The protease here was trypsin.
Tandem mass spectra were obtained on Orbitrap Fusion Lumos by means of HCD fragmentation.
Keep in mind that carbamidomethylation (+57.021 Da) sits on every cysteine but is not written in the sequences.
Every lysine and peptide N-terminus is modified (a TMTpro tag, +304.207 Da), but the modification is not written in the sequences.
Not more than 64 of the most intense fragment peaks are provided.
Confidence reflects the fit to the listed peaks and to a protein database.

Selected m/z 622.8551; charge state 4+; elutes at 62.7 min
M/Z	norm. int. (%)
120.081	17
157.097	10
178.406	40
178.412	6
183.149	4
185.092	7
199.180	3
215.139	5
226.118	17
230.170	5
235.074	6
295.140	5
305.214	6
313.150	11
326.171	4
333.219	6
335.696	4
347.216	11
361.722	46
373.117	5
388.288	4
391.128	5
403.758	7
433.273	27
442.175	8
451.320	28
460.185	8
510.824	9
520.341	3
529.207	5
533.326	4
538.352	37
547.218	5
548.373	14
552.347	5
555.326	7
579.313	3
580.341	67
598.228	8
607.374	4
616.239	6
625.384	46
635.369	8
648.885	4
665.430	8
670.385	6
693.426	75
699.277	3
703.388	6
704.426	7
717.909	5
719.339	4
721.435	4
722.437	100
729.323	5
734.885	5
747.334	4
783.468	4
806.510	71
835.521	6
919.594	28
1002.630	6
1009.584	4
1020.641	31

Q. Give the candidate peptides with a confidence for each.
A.
#1 QFILLTPQSM[Oxidation]SSLPSSK (prob. 99%)

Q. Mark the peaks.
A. y1+ +K (451.32), y2+ +S (538.35), y3+ +S (625.38), y4+ +P (722.44), y4++ (361.72), y5+ +L (835.52), y7+ +SS (1009.58), y11++ (734.89), b1+ +Q (433.27), b2+ +F (580.34), b3+ +I (693.43), b4+ +L (806.51), b5+ +L (919.59), b6+ +T (1020.64), y2-H2O+ (520.34), y3-H2O+ (607.37), y4-H2O+ (704.43), b6-H2O+ (1002.63), a2+ (552.35), a3+ (665.43), internal-PS-CO (157.10), internal-PS (185.09), internal-LT (215.14), internal-PQ (226.12), internal-SM[Oxidation] (235.07), internal-PQS-H2O (295.14), internal-PQS (313.15), internal-PQSM[Oxidation] (460.19), internal-PQSM[Oxidation]S (547.22), imm(F) (120.08), intact tag (305.21)

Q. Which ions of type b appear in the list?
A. b1, b2, b3, b4, b5 and b6.

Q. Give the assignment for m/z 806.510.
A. Assignment for m/z 806.510: b4+, i.e. the first 4 residues (QFIL), charge 1+.

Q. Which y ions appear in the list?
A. y1, y2, y3, y4, y5, y7 and y11.